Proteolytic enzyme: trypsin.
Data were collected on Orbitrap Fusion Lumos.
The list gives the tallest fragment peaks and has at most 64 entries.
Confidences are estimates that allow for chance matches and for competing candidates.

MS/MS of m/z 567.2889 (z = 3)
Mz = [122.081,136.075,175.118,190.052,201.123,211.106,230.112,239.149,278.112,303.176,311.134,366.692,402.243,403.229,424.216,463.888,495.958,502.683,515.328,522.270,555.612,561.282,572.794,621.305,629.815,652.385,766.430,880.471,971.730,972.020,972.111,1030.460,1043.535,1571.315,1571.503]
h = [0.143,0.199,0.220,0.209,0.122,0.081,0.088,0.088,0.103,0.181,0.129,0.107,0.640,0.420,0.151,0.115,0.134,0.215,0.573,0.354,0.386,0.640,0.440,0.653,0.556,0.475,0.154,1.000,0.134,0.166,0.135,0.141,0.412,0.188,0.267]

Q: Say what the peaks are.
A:
175.118	y1
303.176	y2
402.243	y3
515.328	y4
652.385	y5
766.430	y6
880.471	y7
1043.535	y8
522.270	y8++
572.794	y9++
629.815	y10++
621.305	y10-NH3++
311.134	b3-H2O
424.216	b4-H2O
1030.460	b9-H2O
230.112	a2
561.282	p-H2O+++
278.112	internal YN
136.075	imm Y

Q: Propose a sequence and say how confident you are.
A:
* QEAINTYNNHLVQR, very strong

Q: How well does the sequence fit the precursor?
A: The computed m/z is 567.2885; the error is therefore +0.6 ppm.